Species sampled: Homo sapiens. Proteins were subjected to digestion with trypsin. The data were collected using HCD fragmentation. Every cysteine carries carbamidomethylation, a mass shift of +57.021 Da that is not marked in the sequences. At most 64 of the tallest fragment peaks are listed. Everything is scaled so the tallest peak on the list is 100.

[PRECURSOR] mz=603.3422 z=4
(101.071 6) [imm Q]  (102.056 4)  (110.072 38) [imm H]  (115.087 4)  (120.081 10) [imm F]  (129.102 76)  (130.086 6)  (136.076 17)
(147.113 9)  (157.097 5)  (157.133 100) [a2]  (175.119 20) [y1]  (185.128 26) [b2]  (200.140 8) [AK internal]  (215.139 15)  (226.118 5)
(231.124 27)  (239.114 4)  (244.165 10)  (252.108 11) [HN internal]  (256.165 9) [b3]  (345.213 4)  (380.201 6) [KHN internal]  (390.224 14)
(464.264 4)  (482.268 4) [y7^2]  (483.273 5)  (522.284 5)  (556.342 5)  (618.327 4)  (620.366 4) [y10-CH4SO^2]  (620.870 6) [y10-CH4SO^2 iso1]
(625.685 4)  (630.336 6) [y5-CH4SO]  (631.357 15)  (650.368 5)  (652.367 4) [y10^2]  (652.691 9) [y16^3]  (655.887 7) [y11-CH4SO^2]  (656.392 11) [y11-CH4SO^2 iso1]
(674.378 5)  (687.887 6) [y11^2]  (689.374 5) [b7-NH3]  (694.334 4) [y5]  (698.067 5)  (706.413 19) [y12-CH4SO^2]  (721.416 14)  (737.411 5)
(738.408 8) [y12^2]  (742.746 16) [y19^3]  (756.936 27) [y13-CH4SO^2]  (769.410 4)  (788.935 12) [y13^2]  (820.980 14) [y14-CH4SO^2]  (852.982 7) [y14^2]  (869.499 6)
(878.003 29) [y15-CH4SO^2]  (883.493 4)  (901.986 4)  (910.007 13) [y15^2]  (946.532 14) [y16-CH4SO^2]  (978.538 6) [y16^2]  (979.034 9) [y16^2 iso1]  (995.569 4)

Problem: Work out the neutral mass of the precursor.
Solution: First m/z − 1.00728, then × 4: 2409.340 Da.

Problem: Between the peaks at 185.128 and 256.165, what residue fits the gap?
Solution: The residue mass of alanine (A) is 71.037, which matches the gap of 71.037.

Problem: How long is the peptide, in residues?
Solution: The peptide has 21 residues.

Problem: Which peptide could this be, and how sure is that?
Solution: AIAAKHNKTTAQVLIRFPM[+15.9949]QR
Estimated probability: 0.99
Next best: nothing close

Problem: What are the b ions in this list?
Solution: b2 and b3.